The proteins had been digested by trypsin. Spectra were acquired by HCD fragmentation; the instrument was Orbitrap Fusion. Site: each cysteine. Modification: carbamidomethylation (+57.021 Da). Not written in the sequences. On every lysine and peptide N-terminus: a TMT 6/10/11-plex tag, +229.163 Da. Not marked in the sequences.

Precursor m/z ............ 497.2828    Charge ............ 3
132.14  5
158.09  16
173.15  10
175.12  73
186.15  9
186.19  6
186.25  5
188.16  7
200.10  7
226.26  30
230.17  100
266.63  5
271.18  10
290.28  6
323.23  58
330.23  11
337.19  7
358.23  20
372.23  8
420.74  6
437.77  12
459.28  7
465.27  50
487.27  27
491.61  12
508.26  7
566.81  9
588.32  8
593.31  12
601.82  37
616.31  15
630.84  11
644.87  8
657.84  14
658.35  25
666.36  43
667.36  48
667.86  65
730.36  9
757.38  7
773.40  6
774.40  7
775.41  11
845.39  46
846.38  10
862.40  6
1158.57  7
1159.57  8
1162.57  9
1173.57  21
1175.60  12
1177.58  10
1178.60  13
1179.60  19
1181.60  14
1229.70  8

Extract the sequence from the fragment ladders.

Precursor record: m/z 497.2828 | charge 3+ | neutral mass 1488.827 Da.

b ions, from the N-terminus, starting at a proton (1.007):
b1 358.23: +357.22 = Q with the terminal +229.16
b2 487.27: +129.04 = E
b3 616.31: +129.04 = E
b4 730.36: +114.05 = N
b5 845.39: +115.03 = D
From: last b ion; to: whole peptide (MH+ - H2O); difference: 626.43 = a gap of unknown composition

Putting the steps together: QEEND<gap 626.43>. This is not a full sequence.

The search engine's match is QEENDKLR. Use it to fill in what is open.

626.43 = K[TMT6plex]LR (calculated 626.443)
The peptide's calculated mass is 1488.830 Da.

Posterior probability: 99%
Marked peaks: y1-NH3 at 158.09, y1 at 175.12, whole tag at 230.17, y2-NH3 at 271.18, y3++ at 323.23, a1 at 330.23, b1 at 358.23, y4-NH3++ at 372.23, y5++ at 437.77, a2 at 459.28, b2 at 487.27, parent-NH3+++ at 491.61, y7++ at 566.81, a3 at 588.32, b6-NH3++ at 593.31, b6++ at 601.82, b3 at 616.31, b4 at 730.36, b5 at 845.39